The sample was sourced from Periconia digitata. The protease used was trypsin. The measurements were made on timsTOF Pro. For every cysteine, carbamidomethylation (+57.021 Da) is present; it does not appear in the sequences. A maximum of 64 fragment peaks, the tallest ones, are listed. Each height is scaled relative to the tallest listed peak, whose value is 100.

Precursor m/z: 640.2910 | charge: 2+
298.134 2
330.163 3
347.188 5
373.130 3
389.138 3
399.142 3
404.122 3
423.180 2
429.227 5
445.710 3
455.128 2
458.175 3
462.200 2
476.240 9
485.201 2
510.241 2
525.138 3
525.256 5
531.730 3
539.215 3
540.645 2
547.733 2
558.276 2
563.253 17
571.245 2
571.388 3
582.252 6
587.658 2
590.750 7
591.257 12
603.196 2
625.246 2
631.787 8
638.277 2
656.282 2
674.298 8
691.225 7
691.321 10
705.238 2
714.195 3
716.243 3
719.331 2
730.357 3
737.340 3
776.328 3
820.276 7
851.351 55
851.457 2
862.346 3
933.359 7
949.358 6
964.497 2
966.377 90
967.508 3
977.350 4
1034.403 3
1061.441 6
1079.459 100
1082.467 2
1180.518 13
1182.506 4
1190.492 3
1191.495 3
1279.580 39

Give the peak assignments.
330.163 -> y(3)-NH3; 347.188 -> y(3); 404.122 -> int DCQ; 429.227 -> b(4); 476.240 -> y(4); 531.730 -> y(9)-NH3^2+; 563.253 -> y(5); 571.245 -> b(5)-H2O; 582.252 -> y(10)-NH3^2+; 590.750 -> y(10)^2+; 631.787 -> precursor-NH3^2+; 674.298 -> y(6)-NH3; 691.321 -> y(6); 851.351 -> y(7); 949.358 -> y(8)-NH3; 966.377 -> y(8); 1061.441 -> y(9)-H2O; 1079.459 -> y(9); 1180.518 -> y(10); 1279.580 -> precursor

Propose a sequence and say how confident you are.
1. VTLDCQSEAEK [high, 99%]

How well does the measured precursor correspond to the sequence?
theoretical_mz=640.2954; error=-6.8 ppm.

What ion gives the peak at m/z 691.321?
The peak at m/z 691.321 comes from y(6), that is, the last 6 residues (QSEAEK), charge 1+.

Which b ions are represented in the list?
b4.

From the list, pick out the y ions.
y3, y4, y5, y6, y7, y8, y9 and y10.